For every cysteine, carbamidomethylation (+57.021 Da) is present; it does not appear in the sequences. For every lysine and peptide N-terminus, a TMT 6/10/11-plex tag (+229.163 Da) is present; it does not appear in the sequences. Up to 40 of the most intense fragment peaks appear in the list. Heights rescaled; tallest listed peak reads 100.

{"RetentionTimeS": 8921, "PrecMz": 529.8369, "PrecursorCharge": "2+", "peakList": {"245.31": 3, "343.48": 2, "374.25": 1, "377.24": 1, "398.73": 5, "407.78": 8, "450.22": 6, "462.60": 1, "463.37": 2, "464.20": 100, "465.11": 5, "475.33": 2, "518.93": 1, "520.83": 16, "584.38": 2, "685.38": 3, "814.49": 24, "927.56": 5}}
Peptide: QILTEIL
Reliability: 99%
Chemical formula: C46[13C]4H88N9[15N]O14 | Monoisotopic mass: 1057.6586 Da | Precursor error: +0.6 ppm | Matched intensity: 30% | Backbone bonds with an ion: 4 of 6 | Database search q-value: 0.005 | Protein match: Narbonolide/10-deoxymethynolide synthase PikA1 (PAPYR_8948, A0ABQ8U9J5) | Position in protein: 16090-16096 | Peptide ends: one end was not made by the enzyme
Explained peaks: 814.49 is b5, 520.83 is p-H2O²⁺, 927.56 is b6, 245.31 is y2, 685.38 is b4, 584.38 is b3, 475.33 is y4, 374.25 is y3

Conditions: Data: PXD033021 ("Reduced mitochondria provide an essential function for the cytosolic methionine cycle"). Organism: Paratrimastix pyriformis. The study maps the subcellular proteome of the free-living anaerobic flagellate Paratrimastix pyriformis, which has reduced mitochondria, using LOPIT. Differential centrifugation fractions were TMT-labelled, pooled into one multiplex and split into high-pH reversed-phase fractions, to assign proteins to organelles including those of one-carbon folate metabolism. Recorded for this sample: material: cells; tmt channels: differential centrifugation subcellular fractions (LOPIT). The proteins had been digested by trypsin. The instrument in this experiment was Orbitrap Fusion; ions were fragmented by CID. Fragment m/z values are accurate only to about 0.5.